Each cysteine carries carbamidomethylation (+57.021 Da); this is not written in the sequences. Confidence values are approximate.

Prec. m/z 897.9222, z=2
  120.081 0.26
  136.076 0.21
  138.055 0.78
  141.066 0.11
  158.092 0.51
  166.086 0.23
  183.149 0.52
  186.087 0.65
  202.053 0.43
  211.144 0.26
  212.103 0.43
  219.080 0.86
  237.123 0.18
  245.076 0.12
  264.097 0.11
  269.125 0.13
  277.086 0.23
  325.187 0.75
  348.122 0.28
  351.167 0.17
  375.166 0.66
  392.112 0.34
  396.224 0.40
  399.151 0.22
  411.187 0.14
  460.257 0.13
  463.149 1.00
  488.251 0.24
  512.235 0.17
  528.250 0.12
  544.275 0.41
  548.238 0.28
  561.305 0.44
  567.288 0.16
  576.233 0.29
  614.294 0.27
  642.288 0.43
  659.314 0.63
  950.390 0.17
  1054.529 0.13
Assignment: AM[Oxidation]EDIPNYLGNPINAF [99%]
Modified residues: oxidation on M2 | Formula: C80H119N19O26S | Calculated monoisotopic mass: 1793.8294 Da | Precursor mass error: +0.2 ppm | Bonds covered: 9 of 15 | Peptide ends: one end was not made by the enzyme | Residues the ladder does not order: A1-M2, P6-Y8, L9-N11, P12-I13
Ion assignments: y1 166.086; y2 237.123; y3 351.167; y5 561.305; b2 219.080; b3 348.122; b4 463.149; b5 576.233; b8 950.390; y5-NH3 544.275; b4-CH4SO 399.151; b5-CH4SO 512.235; a5 548.238; internal GNP 269.125; internal IPN 325.187; internal PNY 375.166; internal M[Oxidation]ED 392.112; internal PINA 396.224; internal IPNY 488.251; internal PNYLGN 659.314; imm F 120.081; imm Y 136.076

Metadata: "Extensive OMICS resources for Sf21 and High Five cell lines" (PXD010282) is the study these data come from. Species in the dataset: Spodoptera frugiperda and Trichoplusia ni. The sample: strain: Sf21; material: cells; extract: tryptic peptides, high pH reversed-phase prefractionated; method: MaxQuant Andromeda peak list, HCD FTMS. Proteins were cut into peptides with trypsin. Processing: isotope clusters collapsed and converted to charge 1; other peaks left as measured.